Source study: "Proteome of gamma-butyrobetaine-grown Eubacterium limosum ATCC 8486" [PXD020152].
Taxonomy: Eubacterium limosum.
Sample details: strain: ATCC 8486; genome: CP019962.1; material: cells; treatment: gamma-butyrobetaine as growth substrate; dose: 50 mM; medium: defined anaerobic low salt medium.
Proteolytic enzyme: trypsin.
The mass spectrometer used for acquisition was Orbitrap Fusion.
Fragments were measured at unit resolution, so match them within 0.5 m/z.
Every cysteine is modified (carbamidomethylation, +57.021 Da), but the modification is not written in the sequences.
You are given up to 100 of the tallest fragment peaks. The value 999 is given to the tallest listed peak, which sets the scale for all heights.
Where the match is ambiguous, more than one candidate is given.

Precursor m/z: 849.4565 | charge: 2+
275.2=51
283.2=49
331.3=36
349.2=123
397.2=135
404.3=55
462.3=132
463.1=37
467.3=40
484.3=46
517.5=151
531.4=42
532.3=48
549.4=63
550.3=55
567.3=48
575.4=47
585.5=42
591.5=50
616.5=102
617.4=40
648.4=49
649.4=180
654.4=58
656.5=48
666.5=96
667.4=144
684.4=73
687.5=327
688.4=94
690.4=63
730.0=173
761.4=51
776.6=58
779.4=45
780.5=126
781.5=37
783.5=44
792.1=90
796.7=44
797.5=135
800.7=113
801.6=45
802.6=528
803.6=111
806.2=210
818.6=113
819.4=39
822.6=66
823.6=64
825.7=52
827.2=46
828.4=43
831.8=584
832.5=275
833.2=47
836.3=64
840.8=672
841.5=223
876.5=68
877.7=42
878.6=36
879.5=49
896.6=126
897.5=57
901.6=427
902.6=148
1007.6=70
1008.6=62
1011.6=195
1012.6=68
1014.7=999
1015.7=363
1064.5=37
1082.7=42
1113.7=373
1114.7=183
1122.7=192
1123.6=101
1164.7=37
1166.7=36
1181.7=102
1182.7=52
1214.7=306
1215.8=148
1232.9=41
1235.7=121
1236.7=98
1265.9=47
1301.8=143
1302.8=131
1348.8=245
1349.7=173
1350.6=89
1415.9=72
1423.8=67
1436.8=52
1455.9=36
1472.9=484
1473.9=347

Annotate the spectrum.
y3 +GAK (275.2), y4 +E (404.3), y5 +L (517.5), y6 +V (616.5), y7 +A (687.5), y8 +D (802.6), y9 +V (901.6), y10 +L (1014.7), y11 +V (1113.7), y12 +T (1214.7), y13 +S (1301.8), y14 +N (1415.9), y15 +G (1472.9), b3 +PQG (283.2), b4 +N (397.2), b5 +S (484.3), b6 +T (585.5), b7 +V (684.4), b8 +L (797.5), b9 +V (896.6), b10 +D (1011.6), b11 +A (1082.7), b12 +V (1181.7), b14 +LE (1423.8), y15-17 (1455.9), y16-18^2 (792.1), b5-17 (467.3), b6-18 (567.3), b7-18 (666.5), b7-17 (667.4), b8-18 (779.4), b8-17 (780.5), b9-17 (879.5), b12-17 (1164.7), a7 (656.5), parent-18^2 (840.8), y6 isotope (617.4), y7 isotope (688.4), b8-17 isotope (781.5), y8 isotope (803.6), b9 isotope (897.5), y9 isotope (902.6), b10 isotope (1012.6), y10 isotope (1015.7), y11 isotope (1114.7), b12 isotope (1182.7), y12 isotope (1215.8), y13 isotope (1302.8), y15 isotope (1473.9)

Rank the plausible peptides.
PQGNSTVLVDAVLEGAK
Estimated probability: 0.99

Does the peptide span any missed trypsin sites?
Count: 0.